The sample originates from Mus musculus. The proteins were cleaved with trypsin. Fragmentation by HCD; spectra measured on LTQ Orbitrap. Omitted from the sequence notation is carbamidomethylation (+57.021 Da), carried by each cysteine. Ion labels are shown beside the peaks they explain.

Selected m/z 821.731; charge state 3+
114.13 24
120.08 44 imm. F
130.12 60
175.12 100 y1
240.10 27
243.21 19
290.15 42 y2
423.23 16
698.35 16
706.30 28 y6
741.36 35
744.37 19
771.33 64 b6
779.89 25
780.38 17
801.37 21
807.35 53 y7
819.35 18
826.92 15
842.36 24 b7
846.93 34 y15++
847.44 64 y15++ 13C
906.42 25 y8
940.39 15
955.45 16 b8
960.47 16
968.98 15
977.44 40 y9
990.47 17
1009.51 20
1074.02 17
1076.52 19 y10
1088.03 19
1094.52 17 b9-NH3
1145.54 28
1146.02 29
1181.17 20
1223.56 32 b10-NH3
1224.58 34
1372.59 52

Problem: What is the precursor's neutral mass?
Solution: 2462.171 Da; that is (m/z − 1.00728) times 3.

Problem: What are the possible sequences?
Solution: [+42.0106]-AEERQDALREFVAVTGTEEDR [confident, 99%]